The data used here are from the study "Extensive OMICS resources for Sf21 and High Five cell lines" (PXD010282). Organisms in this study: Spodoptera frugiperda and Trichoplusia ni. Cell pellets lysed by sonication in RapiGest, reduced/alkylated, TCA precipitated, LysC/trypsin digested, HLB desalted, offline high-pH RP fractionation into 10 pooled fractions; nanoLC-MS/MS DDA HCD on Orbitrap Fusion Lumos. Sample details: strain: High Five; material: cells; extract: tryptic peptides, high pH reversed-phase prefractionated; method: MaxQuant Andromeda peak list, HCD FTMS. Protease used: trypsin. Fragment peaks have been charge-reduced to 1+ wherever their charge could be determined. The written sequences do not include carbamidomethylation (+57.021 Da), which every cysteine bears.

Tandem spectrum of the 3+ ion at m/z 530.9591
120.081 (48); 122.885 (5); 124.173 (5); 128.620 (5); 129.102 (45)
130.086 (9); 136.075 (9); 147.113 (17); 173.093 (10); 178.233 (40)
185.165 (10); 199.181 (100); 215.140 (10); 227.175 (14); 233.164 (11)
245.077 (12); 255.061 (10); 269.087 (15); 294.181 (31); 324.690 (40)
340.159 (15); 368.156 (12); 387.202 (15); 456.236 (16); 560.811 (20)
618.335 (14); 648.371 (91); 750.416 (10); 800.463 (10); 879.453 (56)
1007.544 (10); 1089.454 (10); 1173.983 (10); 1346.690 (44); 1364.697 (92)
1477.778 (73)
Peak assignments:
147.113 → y1 +K
294.181 → y2 +F
750.416 → y6
879.453 → y7 +E
1007.544 → y8 +K
560.811 → y9(2+) +L
618.335 → y10(2+) +D
1364.697 → y11 +E
1477.778 → y12 +I
227.175 → b2 +II
129.102 → y1-18
130.086 → y1-17
1346.690 → y11-18
199.181 → a2
245.077 → ED internal
120.081 → imm. F
First choice: IIEDLKEEN[+0.9840]VLFK (95%)
PTMs: deamidation on N9
Share of listed intensity explained: 63%
Protein match: Geminin (LOC113498846, A0A7E5W2R0)
Taxon: Trichoplusia ni
Observed mass: 1589.855 Da
Order not fixed by the main ion series: E8-L11